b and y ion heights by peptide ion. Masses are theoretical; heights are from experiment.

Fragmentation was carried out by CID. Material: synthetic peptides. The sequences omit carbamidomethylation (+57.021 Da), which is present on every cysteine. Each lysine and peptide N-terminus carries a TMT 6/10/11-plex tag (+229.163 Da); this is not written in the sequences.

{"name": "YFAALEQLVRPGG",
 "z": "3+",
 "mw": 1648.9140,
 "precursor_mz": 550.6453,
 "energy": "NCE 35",
 "mzs": [230.1135, 386.2146, 428.2378, 484.7798, 485.2831, 598.3671, 682.3762, 710.9111, 726.4257, 795.4603, 1052.5614],
 "intensities": [11, 12, 1, 1, 16, 3, 3, 100, 2, 3, 1],
 "ann": ["y3", "y4", "y8(2+)", "y9(2+)", "y5", "y6", "b4", "b10(2+)", "y7", "b5", "b7"]}

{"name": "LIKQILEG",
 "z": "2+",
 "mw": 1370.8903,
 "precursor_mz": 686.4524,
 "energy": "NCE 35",
 "mzs": [343.2543, 456.3383, 458.7869, 471.3311, 515.3289, 527.8730, 584.4151, 648.9364, 813.5963, 916.5665, 941.6548, 1029.6505, 1054.7389],
 "intensities": [8, 6, 2, 26, 10, 43, 81, 100, 2, 9, 2, 10, 2],
 "ann": ["b1", "b2", "y6(2+)", "b4(2+)", "y7(2+)", "b5(2+)", "b6(2+)", "b7(2+)", "b3", "y6", "b4", "y7", "b5"]}

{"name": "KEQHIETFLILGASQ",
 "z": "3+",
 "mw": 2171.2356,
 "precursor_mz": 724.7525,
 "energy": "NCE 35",
 "mzs": [234.1084, 305.1456, 362.1670, 475.2511, 491.2977, 547.8398, 588.3351, 612.3611, 662.8849, 701.4192, 736.4191, 792.9611, 793.4147, 849.5032, 906.0452, 934.5559, 970.0745, 1013.5905],
 "intensities": [8, 1, 5, 12, 6, 3, 4, 5, 2, 1, 12, 34, 38, 72, 93, 53, 100, 40],
 "ann": ["y2", "y3", "y4", "y5", "b4(2+)", "b5(2+)", "y6", "b6(2+)", "b7(2+)", "y7", "b8(2+)", "b9(2+)", "y14(2+)", "b10(2+)", "b11(2+)", "b12(2+)", "b13(2+)", "b14(2+)"]}

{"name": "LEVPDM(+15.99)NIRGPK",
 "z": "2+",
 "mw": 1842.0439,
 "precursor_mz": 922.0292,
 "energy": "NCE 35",
 "mzs": [343.2543, 376.2757, 472.2969, 473.3285, 530.3500, 530.8104, 571.3653, 636.8502, 657.3579, 668.4180, 686.4510, 734.3950, 750.9057, 783.4450, 799.5352, 913.5781, 1044.5233, 1060.6135, 1157.6074, 1175.6404, 1272.6931, 1313.7085, 1371.7616, 1500.8042],
 "intensities": [17, 6, 82, 23, 20, 17, 85, 8, 5, 3, 37, 14, 11, 100, 12, 15, 6, 55, 2, 2, 52, 9, 15, 6],
 "ann": ["b1", "y1", "b2", "y2", "y3", "y7(2+)", "b3", "y9(2+)", "b9(2+)", "b4", "y4", "b11(2+)", "y11(2+)", "b5", "y5", "y6", "b7", "y7", "b8", "y8", "y9", "b9", "y10", "y11"]}

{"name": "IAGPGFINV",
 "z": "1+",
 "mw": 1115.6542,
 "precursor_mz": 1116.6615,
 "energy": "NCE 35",
 "mzs": [343.2543, 414.2914, 471.3128, 568.3656, 625.3871, 646.3559, 703.3774, 772.4555, 774.4145, 885.5396, 999.5825],
 "intensities": [13, 10, 12, 2, 11, 21, 17, 53, 50, 63, 100],
 "ann": ["b1", "b2", "b3", "b4", "b5", "y6", "y7", "b6", "y8", "b7", "b8"]}

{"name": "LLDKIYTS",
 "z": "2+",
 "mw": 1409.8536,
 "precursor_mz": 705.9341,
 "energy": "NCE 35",
 "mzs": [343.2543, 456.3383, 464.8152, 521.3572, 571.3653, 602.8889, 653.4128, 840.5028, 928.6232, 955.5298, 1041.7073, 1068.6139],
 "intensities": [19, 13, 24, 27, 55, 78, 100, 39, 2, 15, 2, 20],
 "ann": ["b1", "b2", "b4(2+)", "b5(2+)", "b3", "b6(2+)", "b7(2+)", "y5", "b4", "y6", "b5", "y7"]}

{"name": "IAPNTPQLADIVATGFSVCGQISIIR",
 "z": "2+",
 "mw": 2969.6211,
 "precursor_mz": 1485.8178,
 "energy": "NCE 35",
 "mzs": [414.2914, 488.3191, 511.3441, 601.4032, 625.3871, 726.4348, 729.4617, 786.4832, 946.5139, 951.5461, 1010.5484, 1045.5823, 1064.6301, 1074.5778, 1123.1041, 1132.6143, 1135.6672, 1173.6279, 1230.6494, 1250.6942, 1279.1758, 1279.6827, 1314.6943, 1336.7042, 1363.7783, 1437.7518, 1462.8467, 1508.7889, 1533.8838, 1607.8574, 1634.9315, 1691.9530, 1720.9414, 1835.9684, 1839.0214, 1907.0055, 1926.0533],
 "intensities": [6, 7, 2, 4, 12, 28, 1, 8, 22, 14, 1, 12, 22, 2, 6, 29, 20, 5, 3, 100, 12, 36, 25, 57, 34, 60, 34, 72, 23, 45, 12, 4, 91, 27, 10, 26, 4],
 "ann": ["b2", "y4", "b3", "y5", "b4", "b5", "y6", "y7", "y8", "b7", "y19(2+)", "y9", "b8", "y20(2+)", "y21(2+)", "y10", "b9", "y22(2+)", "y23(2+)", "b10", "y24(2+)", "y11", "y25(2+)", "y12", "b11", "y13", "b12", "y14", "b13", "y15", "b14", "b15", "y16", "y17", "b16", "y18", "b17"]}

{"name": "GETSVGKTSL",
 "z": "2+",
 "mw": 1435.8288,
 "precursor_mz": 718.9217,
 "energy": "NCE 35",
 "mzs": [287.1917, 416.2343, 417.2683, 511.3082, 517.2819, 559.3345, 575.8295, 604.3140, 609.8583, 653.3744, 677.4395, 703.3824, 734.4610, 760.4039, 833.5294, 920.5614, 1021.6091, 1117.6617, 1150.6517],
 "intensities": [9, 45, 9, 2, 19, 52, 5, 31, 67, 100, 9, 44, 52, 7, 20, 30, 45, 1, 10],
 "ann": ["b1", "b2", "y6(2+)", "y8(2+)", "b3", "b7(2+)", "y9(2+)", "b4", "b8(2+)", "b9(2+)", "y4", "b5", "y5", "b6", "y6", "y7", "y8", "b7", "y9"]}

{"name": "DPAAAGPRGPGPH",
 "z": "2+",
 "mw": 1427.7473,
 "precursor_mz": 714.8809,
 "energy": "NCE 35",
 "mzs": [253.1295, 345.1971, 407.2037, 442.2499, 458.7410, 464.2252, 483.2719, 494.2596, 511.7827, 513.2870, 542.7859, 560.3090, 584.3242, 588.8198, 620.3263, 637.3462, 655.3613, 774.4006, 845.4377, 916.4748, 965.5366, 987.5119, 1022.5580, 1084.5647, 1273.6851],
 "intensities": [1, 67, 3, 2, 2, 9, 5, 1, 5, 8, 15, 2, 16, 7, 2, 13, 16, 16, 12, 8, 7, 3, 3, 100, 5],
 "ann": ["y2", "b1", "y4", "b2", "y10(2+)", "y5", "b8(2+)", "y11(2+)", "b9(2+)", "b3", "y12(2+)", "b10(2+)", "b4", "b11(2+)", "y6", "b12(2+)", "b5", "y8", "y9", "y10", "b8", "y11", "b9", "y12", "b12"]}

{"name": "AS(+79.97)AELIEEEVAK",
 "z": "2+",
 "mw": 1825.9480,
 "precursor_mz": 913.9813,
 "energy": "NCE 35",
 "mzs": [301.2073, 376.2757, 447.3128, 468.2057, 523.8002, 539.2428, 546.3813, 668.2854, 675.4238, 680.3821, 763.8813, 781.3694, 804.4664, 894.4535, 933.5090, 1023.4961, 1046.5931, 1152.5387, 1159.6771, 1281.5813, 1288.7197, 1359.7568, 1380.6497, 1451.6868, 1526.7552],
 "intensities": [13, 100, 35, 13, 43, 9, 39, 39, 57, 4, 13, 43, 39, 35, 57, 22, 39, 17, 52, 9, 22, 43, 17, 39, 4],
 "ann": ["b1", "y1", "y2", "b2", "y7(2+)", "b3", "y3", "b4", "y4", "y10(2+)", "y11(2+)", "b5", "y5", "b6", "y6", "b7", "y7", "b8", "y8", "b9", "y9", "y10", "b10", "b11", "y11"]}